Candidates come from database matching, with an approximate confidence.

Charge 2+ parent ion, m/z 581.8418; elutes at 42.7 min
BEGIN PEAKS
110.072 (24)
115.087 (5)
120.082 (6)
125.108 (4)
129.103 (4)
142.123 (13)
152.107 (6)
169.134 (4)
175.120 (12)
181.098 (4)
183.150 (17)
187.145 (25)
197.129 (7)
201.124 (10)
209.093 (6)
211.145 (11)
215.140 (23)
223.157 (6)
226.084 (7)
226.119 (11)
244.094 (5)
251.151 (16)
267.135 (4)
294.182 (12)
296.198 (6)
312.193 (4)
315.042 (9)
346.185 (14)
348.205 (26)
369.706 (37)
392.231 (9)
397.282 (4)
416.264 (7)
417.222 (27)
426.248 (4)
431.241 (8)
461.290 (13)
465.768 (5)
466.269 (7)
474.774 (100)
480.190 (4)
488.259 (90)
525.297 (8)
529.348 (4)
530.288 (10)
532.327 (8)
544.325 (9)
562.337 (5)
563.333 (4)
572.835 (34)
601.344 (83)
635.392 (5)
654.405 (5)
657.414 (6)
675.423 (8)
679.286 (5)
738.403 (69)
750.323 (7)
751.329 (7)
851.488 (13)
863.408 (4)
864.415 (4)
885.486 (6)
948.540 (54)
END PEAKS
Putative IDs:
  LTPLHLAAGNR [near certain]
Calculated monoisotopic mass: 1161.6618 Da
Error: +6.2 ppm
Matched intensity: 79%
Cleavages seen: 9 of 10
Taxon: Homo sapiens
Annotation:
BEGIN PEAKS
110.072 (24) <imm. H>
115.087 (5) <?>
120.082 (6) <?>
125.108 (4) <?>
129.103 (4) <?>
142.123 (13) <?>
152.107 (6) <?>
169.134 (4) <?>
175.120 (12) <y1>
181.098 (4) <?>
183.150 (17) <int. PL-CO>
187.145 (25) <a2>
197.129 (7) <b2-H2O>
201.124 (10) <?>
209.093 (6) <?>
211.145 (11) <int. PL>
215.140 (23) <b2>
223.157 (6) <int. LH-CO>
226.084 (7) <?>
226.119 (11) <?>
244.094 (5) <?>
251.151 (16) <int. LH>
267.135 (4) <?>
294.182 (12) <b3-H2O>
296.198 (6) <?>
312.193 (4) <b3>
315.042 (9) <?>
346.185 (14) <y3>
348.205 (26) <int. PLH>
369.706 (37) <y7^2+>
392.231 (9) <?>
397.282 (4) <?>
416.264 (7) <?>
417.222 (27) <y4>
426.248 (4) <y8^2+>
431.241 (8) <?>
461.290 (13) <int. PLHL>
465.768 (5) <?>
466.269 (7) <?>
474.774 (100) <y9^2+>
480.190 (4) <?>
488.259 (90) <y5>
525.297 (8) <y10^2+>
529.348 (4) <?>
530.288 (10) <?>
532.327 (8) <int. PLHLA>
544.325 (9) <b5-H2O>
562.337 (5) <b5>
563.333 (4) <?>
572.835 (34) <parent-H2O^2+>
601.344 (83) <y6>
635.392 (5) <?>
654.405 (5) <?>
657.414 (6) <b6-H2O>
675.423 (8) <b6>
679.286 (5) <?>
738.403 (69) <y7>
750.323 (7) <?>
751.329 (7) <?>
851.488 (13) <y8>
863.408 (4) <?>
864.415 (4) <?>
885.486 (6) <?>
948.540 (54) <y9>
END PEAKS

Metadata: The material is from Homo sapiens. Which fragmentation method? HCD.